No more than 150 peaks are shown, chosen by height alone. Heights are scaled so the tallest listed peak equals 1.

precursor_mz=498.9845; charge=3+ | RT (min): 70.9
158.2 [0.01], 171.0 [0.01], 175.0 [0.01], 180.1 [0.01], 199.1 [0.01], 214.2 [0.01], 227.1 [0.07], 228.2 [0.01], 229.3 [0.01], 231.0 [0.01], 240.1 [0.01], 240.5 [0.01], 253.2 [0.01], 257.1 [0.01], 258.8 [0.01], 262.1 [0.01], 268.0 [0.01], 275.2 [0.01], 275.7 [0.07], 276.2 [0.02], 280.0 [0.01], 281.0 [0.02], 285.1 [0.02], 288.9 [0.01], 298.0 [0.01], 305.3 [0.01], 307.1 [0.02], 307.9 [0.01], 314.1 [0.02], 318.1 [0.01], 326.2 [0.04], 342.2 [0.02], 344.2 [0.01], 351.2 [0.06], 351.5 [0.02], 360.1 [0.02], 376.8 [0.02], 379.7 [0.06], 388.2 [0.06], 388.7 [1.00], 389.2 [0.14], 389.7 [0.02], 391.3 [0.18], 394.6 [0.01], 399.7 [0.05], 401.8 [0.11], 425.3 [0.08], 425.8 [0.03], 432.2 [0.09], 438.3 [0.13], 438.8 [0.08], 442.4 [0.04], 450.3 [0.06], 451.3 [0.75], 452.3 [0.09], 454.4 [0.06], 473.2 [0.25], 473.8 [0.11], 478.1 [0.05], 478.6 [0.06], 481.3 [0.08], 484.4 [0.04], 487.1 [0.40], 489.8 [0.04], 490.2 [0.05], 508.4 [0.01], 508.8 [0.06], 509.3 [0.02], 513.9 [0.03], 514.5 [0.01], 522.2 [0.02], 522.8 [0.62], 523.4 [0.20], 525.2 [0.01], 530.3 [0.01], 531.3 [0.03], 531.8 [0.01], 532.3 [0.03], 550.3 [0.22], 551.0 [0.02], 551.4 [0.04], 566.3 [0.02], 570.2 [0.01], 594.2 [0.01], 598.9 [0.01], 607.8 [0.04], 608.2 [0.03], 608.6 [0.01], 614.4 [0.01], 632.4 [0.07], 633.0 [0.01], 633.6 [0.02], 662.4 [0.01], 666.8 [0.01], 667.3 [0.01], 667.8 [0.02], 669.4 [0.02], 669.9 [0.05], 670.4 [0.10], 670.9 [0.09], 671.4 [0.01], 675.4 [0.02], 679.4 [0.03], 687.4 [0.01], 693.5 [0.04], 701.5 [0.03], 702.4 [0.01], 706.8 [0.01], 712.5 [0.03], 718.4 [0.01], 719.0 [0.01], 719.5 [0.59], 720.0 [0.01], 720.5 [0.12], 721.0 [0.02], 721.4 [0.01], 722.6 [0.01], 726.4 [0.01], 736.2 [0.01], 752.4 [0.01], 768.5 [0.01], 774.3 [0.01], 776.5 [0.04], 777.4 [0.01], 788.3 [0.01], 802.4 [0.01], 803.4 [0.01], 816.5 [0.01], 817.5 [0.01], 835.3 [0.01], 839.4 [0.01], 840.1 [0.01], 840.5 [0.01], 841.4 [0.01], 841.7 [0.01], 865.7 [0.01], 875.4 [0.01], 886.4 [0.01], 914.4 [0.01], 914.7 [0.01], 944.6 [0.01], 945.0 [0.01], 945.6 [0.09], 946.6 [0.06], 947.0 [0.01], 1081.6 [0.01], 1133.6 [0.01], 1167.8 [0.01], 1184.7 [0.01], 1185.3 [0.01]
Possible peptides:
1. (+304.21)-LLTSPEVK(+304.21) [almost certain, 99%]
Mods: a TMTpro tag on the N-terminus and a TMTpro tag on K8
Elemental formula: C56[13C]14H121N11[15N]4O19
Share of listed intensity explained: 54%
Bond coverage: 6 of 7
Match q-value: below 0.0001
Neutral mass: 1493.932 Da
Order taken from the database: L1-L2
Peaks accounted for: 275.7 y2^2, 351.2 b4-H2O^2, 388.7 y4^2, 399.7 b5-H2O^2, 432.2 y5^2, 451.3 y1, 452.3 y1 M+1, 473.2 b6^2, 513.9 b7-H2O^2, 522.8 b7^2, 531.3 b2, 532.3 y2-H2O, 550.3 y2, 632.4 b3, 679.4 y3, 701.5 b4-H2O, 702.4 b4-H2O M+1, 719.5 b4, 776.5 y4, 777.4 y4 M+1, 945.6 b6, 946.6 b6 M+1

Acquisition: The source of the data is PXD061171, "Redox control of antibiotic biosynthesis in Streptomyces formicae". Species of origin: Streptomyces formicae. Sample conditions: material: whole-cell biomass; medium: SFM agar; time: 5 days growth. The enzyme used for digestion was trypsin. Note that the data were acquired on Orbitrap Eclipse with CID fragmentation. Fragment tolerance: 0.5 m/z.